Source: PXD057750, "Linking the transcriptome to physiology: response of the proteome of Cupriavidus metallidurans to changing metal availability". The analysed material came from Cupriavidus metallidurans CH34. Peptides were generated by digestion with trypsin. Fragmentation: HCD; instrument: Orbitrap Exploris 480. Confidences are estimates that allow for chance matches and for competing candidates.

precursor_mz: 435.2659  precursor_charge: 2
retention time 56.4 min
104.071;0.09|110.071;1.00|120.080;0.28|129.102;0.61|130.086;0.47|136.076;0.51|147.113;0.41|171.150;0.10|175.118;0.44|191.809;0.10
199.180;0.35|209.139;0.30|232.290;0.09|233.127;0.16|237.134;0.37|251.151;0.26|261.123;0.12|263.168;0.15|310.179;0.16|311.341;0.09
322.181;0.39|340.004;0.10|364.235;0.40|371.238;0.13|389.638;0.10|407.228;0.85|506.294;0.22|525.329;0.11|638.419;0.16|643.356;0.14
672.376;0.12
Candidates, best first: {"LIHVPYK": "likely, 75%", "LLHVPYK": "unlikely, 20%"}
I/L variants: identical fragment masses.
Neutral mass: 868.517 Da
Ion assignments (best match): [(110.071, "imm. H"), (129.102, "y1-18"), (130.086, "y1-17"), (136.076, "imm. Y"), (147.113, "y1"), (199.180, "a2"), (209.139, "internal-HV-28"), (233.127, "internal-PY-28"), (237.134, "internal-HV"), (251.151, "internal-IH"), (261.123, "internal-PY"), (310.179, "y2"), (322.181, "y5^2"), (364.235, "b3"), (407.228, "y3"), (506.294, "y4"), (643.356, "y5")]